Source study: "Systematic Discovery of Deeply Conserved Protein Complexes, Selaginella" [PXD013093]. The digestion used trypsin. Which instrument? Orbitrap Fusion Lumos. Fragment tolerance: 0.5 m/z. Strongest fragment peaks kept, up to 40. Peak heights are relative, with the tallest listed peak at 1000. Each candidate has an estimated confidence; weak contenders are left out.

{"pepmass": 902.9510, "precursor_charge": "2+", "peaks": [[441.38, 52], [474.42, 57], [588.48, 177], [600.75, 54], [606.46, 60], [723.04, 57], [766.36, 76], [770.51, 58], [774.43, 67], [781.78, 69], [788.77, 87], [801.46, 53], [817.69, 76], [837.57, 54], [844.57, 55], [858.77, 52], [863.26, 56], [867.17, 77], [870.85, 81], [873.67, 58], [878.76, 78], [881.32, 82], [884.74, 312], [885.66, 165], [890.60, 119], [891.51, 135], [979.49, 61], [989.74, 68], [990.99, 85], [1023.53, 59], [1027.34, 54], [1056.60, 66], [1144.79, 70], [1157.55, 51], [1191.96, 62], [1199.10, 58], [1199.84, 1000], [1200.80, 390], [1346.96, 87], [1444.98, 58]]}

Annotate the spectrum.
1199.84: y11+
1200.80: y11+ iso1
588.48: b5-H2O+
1346.96: y12+
817.69: y7+
989.74: y9+
606.46: b5+
1444.98: b13+
873.67: b8+
474.42: y4+
600.75: y11++
441.38: b4-H2O+

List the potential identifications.
1. DLETFPLGDLTEIGER (high, 99%)

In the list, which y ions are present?
y4, y7, y9, y11 and y12.

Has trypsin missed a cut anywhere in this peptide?
No site was missed.

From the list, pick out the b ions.
b5, b8 and b13.